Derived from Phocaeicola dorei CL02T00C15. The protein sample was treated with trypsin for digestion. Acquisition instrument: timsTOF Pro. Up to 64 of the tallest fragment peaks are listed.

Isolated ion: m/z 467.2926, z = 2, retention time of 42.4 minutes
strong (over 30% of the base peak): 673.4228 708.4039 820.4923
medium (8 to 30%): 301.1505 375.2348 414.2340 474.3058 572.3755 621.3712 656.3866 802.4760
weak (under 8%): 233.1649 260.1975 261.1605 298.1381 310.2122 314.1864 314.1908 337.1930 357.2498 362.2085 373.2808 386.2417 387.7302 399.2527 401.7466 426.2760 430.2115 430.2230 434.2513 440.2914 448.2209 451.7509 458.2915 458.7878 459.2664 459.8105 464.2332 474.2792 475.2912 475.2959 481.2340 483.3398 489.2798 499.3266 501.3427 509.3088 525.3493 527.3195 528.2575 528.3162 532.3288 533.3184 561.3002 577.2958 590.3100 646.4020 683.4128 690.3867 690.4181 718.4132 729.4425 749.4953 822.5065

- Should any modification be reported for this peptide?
  The answer is no.

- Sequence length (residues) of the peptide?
  Residues: 8.

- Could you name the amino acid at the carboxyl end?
  K, that is, lysine.

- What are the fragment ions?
  260.1975 [y2 +LK]; 373.2808 [y3 +I]; 501.3427 [y4 +Q]; 572.3755 [y5 +A]; 673.4228 [y6 +T]; 820.4923 [y7 +F]; 261.1605 [b2 +LF]; 362.2085 [b3 +T]; 561.3002 [b5 +AQ]; 802.4760 [y7-H2O]; 401.7466 [y7-H2O++]; 656.3866 [b6-H2O]; 233.1649 [a2]; 458.2915 [precursor-H2O++]; 301.1505 [int. TAQ]; 414.2340 [int. TAQI]; 448.2209 [int. FTAQ]

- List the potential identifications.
  LFTAQILK [confident, 99%]

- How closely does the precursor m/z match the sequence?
  Calculated m/z: 467.2920; error: +1.2 ppm.

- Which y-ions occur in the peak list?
  y2, y3, y4, y5, y6 and y7.

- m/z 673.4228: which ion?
  What appears at m/z 673.4228 is y6, namely the last 6 residues (TAQILK), charge 1+.